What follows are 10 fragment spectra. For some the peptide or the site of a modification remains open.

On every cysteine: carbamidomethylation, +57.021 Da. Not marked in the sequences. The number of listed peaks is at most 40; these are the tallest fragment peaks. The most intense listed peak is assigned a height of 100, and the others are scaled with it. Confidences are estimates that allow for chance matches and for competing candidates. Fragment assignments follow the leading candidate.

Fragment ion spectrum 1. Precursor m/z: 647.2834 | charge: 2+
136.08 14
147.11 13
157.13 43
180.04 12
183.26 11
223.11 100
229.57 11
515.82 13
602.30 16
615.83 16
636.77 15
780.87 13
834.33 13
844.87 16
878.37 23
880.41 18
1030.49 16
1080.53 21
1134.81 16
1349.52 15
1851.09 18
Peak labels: nothing assigned
Proposed peptide: unidentified

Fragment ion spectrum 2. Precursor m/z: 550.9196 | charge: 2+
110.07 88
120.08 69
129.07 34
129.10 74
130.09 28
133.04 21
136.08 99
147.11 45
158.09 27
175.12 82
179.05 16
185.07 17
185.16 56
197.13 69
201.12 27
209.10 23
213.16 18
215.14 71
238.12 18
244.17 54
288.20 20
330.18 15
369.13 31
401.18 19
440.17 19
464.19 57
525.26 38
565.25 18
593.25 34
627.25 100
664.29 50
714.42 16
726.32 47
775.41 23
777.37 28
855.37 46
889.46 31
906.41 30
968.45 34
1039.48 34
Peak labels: nothing assigned
Proposed peptide: unassigned

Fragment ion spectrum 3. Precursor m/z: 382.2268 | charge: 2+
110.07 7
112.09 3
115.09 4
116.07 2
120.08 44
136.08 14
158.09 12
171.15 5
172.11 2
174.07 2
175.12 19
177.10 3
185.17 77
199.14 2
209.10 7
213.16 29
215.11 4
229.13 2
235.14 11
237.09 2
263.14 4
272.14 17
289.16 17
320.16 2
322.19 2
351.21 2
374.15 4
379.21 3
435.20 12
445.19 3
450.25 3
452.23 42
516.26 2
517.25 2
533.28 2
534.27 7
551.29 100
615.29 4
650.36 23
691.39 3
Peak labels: imm(R-NH3) (112.09) | imm(Y) (136.08) | y1-NH3 (158.09) | internal VV-CO (171.15) | y1 (175.12) | a2 (185.17) | internal VV (199.14) | b2 (213.16) | y2-NH3 (215.11) | internal VY-CO (235.14) | internal VY (263.14) | y3-NH3 (272.14) | y3 (289.16) | internal VYG (320.16) | y4-NH3 (435.20) | y4 (452.23) | y5-NH3 (534.27) | y5 (551.29) | y6 (650.36)
Proposed peptide: IVVYGGR (90%)
Formula: C35H58N10O9
Bonds covered: 5 of 6

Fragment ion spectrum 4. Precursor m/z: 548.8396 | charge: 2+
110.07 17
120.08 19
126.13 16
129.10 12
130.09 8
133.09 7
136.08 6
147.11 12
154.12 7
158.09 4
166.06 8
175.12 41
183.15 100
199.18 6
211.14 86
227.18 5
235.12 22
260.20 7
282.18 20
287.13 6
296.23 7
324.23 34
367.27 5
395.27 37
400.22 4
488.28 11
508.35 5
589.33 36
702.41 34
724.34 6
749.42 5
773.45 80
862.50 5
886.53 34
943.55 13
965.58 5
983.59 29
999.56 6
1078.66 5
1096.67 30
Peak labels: nothing assigned
Proposed peptide: no peptide assigned

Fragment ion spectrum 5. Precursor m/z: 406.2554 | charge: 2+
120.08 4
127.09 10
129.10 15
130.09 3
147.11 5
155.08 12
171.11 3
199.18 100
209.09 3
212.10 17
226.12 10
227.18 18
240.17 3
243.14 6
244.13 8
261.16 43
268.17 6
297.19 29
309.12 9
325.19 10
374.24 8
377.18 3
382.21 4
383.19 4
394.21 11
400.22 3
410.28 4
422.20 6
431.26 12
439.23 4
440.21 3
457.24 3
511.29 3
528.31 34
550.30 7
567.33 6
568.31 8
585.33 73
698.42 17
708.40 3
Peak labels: internal GP-CO (127.09) | y1-H2O (129.10) | y1-NH3 (130.09) | y1 (147.11) | internal GP (155.08) | internal LG (171.11) | a2 (199.18) | internal GPG (212.10) | b2 (227.18) | y2-H2O (243.14) | y2-NH3 (244.13) | y2 (261.16) | internal LGP (268.17) | internal LGPG (325.19) | y3 (374.24) | internal PGLN (382.21) | y4 (431.26) | y5-NH3 (511.29) | y5 (528.31) | y6-NH3 (568.31) | y6 (585.33) | y7 (698.42)
Proposed peptide: LLGPGLNK (99%)
Formula: C37H66N10O10
Bonds covered: 7 of 7

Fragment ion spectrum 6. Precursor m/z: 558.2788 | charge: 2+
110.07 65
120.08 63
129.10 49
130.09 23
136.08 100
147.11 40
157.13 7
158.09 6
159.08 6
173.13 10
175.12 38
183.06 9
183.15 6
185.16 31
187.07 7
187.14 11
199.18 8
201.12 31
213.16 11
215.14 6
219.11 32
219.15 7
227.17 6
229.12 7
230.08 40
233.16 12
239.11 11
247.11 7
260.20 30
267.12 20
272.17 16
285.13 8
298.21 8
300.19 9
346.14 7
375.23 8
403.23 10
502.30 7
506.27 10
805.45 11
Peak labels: y1-H2O (129.10) | y1-NH3 (130.09) | imm(Y) (136.08) | y1 (147.11) | b2-CH4SO (247.11) | y2 (260.20) | internal VMD (346.14) | y3 (375.23) | y7++ (403.23) | y4 (506.27) | y7 (805.45)
Proposed peptide: YM[Oxidation]SLVMDIK (75%)

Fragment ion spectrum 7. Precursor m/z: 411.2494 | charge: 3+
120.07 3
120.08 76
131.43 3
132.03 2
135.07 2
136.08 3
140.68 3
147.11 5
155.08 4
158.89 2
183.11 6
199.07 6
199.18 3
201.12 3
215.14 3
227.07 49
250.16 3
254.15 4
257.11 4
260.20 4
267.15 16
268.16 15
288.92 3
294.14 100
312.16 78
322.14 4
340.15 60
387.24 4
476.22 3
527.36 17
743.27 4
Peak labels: nothing assigned
Proposed peptide: not identified

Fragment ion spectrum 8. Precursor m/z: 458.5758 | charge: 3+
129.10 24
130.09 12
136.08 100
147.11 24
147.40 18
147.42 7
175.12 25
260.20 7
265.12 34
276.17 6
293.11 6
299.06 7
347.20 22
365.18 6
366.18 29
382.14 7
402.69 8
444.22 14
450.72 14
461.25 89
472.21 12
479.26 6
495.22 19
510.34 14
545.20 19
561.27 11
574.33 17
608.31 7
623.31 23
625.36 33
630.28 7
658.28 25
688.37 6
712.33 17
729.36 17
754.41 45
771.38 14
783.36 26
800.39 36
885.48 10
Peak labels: nothing assigned
Proposed peptide: not identified

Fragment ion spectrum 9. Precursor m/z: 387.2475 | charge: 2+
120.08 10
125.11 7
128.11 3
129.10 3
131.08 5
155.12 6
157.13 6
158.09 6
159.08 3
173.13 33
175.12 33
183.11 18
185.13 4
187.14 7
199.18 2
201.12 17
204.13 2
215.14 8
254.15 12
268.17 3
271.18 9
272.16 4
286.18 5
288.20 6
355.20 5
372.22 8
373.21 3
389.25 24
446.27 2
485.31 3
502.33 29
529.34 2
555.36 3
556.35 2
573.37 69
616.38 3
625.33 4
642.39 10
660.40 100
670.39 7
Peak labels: internal SA-CO (131.08) | internal AL-CO (157.13) | y1-NH3 (158.09) | internal SA (159.08) | a2 (173.13) | y1 (175.12) | b2-H2O (183.11) | internal AL (185.13) | internal LT-CO (187.14) | b2 (201.12) | internal LT (215.14) | b3-H2O (254.15) | internal ALT-H2O (268.17) | y2-NH3 (271.18) | b3 (272.16) | internal ALT (286.18) | y2 (288.20) | y3-NH3 (372.22) | internal SALT (373.21) | y3 (389.25) | y4-NH3 (485.31) | y4 (502.33) | y5-H2O (555.36) | y5-NH3 (556.35) | y5 (573.37) | y6-H2O (642.39) | y6 (660.40)
Proposed peptide: LSALTLR (95%)
Formula: C34H64N10O10
Bonds covered: 6 of 6

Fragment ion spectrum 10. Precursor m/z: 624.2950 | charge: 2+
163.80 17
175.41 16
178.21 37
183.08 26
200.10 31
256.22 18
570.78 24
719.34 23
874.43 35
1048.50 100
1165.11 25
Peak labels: b2-NH3 (183.08) | b2 (200.10) | y7 (719.34) | y10 (1048.50)
Proposed peptide: AQSELNSAANDK (60%)

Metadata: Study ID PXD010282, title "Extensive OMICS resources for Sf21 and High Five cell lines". Species in the dataset: Spodoptera frugiperda and Trichoplusia ni. The peptides result from digestion with trypsin. Multiply charged fragments may be listed at their singly charged m/z, since the data were charge-deconvoluted.